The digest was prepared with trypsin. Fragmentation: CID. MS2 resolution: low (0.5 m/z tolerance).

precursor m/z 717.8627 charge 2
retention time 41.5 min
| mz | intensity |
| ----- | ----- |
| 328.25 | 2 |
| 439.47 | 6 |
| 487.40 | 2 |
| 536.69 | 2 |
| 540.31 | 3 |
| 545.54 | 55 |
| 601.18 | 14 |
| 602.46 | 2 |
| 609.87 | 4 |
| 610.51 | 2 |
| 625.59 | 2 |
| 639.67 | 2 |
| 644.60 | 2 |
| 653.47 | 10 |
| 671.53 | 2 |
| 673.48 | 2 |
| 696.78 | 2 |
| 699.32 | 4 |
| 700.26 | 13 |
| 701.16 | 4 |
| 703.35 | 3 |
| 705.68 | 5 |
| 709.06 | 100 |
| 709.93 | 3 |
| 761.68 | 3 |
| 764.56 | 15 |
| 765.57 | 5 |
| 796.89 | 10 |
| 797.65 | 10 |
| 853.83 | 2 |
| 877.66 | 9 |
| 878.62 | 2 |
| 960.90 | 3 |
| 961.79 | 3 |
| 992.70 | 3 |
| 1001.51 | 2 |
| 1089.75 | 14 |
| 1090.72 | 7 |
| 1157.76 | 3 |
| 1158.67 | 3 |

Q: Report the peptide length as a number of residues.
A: Peptide length = 12 residues.

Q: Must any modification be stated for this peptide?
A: No, there is none to report.

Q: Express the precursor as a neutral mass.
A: With 1.00728 as the proton mass, (m/z − 1.00728) × 2 = 1433.711 Da.

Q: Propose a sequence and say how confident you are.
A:
- ESEPDIYNAIKR | 99%

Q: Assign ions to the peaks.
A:
- b3-H2O, 328.25
- y7++, 439.47
- y4, 487.40
- b5-H2O, 540.31
- y9++, 545.54
- y10-H2O++ or y5, 601.18
- y10++, 609.87
- b6-H2O or y11++, 653.47
- b6, 671.53
- precursor-H2O++, 709.06
- y6, 764.56
- y6 isotope, 765.57
- y7, 877.66
- y7 isotope, 878.62
- y8, 992.70
- b9-H2O, 1001.51
- y9, 1089.75
- y9 isotope, 1090.72

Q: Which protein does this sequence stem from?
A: Phosphoenolpyruvate carboxykinase (ATP) (pckA, A0A1M6AEM9, Butyrivibrio fibrisolvens), residues 289 to 300 (other genes whose proteins hold it: 3).

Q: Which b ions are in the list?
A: b6.

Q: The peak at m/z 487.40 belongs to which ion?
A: Peak at m/z 487.40, assigned y4: the last 4 residues (AIKR), charge 1+.